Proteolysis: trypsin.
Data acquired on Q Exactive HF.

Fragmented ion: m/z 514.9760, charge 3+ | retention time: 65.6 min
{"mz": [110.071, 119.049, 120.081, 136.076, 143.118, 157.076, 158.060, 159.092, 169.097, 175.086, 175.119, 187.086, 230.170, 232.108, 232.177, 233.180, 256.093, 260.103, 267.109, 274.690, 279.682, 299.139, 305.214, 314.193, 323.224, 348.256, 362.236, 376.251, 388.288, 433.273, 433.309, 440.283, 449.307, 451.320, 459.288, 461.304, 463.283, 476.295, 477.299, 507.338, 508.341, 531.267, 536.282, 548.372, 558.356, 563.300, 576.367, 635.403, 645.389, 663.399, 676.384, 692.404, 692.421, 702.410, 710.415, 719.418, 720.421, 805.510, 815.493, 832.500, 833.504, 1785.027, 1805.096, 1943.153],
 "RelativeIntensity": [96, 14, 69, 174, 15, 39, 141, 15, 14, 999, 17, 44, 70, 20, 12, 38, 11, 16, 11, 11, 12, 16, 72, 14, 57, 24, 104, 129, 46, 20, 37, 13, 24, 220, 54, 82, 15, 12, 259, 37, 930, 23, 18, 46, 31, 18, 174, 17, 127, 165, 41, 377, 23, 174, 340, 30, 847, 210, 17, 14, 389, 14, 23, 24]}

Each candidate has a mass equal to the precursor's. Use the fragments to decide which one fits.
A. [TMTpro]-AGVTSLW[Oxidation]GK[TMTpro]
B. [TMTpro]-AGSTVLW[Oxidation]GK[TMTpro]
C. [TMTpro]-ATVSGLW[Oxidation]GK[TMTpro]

Best fit: C

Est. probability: 90%
Peak labels: 508.341 y2; 720.421 b5; 833.504 b6; 692.404 y3-H2O; 710.415 y3; 477.299 b2; 451.320 y1; 805.510 a6; 576.367 b3; 702.410 b5-H2O; 663.399 b4; 376.251 b1; 645.389 b4-H2O; 305.214 cleaved tag; 459.288 b2-H2O; 548.372 a3; 433.309 y1-H2O; 558.356 b3-H2O; 348.256 a1; 449.307 a2; 692.421 a5; 232.108 W[Oxidation]G-CO internal; 635.403 a4; 815.493 b6-H2O; 260.103 W[Oxidation]G internal; 159.092 W immonium